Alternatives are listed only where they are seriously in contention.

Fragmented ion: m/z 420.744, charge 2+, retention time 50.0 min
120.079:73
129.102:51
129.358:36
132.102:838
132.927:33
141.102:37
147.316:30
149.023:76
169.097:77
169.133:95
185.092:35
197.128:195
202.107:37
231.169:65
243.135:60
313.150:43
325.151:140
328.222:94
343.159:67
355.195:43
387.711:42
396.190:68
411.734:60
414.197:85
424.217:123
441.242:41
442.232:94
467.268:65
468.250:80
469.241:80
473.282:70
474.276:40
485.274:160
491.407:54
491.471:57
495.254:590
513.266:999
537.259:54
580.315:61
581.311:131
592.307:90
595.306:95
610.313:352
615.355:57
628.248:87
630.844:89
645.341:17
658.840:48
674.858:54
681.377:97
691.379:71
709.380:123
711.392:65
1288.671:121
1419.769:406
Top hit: APSGTVPVL - 75%; alternatively DGVAAVPVL - 25%
Different peptides fit this precursor.
Neutral mass: 839.473 Da
Annotated peaks (top candidate): 132.10 (y1), 231.17 (y2), 328.22 (y3), 169.10 (b2), 313.15 (b4), 414.20 (b5), 513.27 (b6), 610.31 (b7), 709.38 (b8), 396.19 (b5-H2O), 495.25 (b6-H2O), 592.31 (b7-H2O), 691.38 (b8-H2O), 141.10 (a2), 485.27 (a6), 411.73 (precursor-H2O^2), 169.13 (int(VP-CO)), 185.09 (int(PS)), 197.13 (int(VP)), 343.16 (int(PSGT)), 355.20 (int(GTVP)), 442.23 (int(PSGTV))

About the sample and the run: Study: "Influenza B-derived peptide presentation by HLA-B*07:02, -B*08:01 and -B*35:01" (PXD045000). The biological material was derived from Homo sapiens. The analysis was done without digesting the sample with a protease. The mass spectrometer was Q Exactive.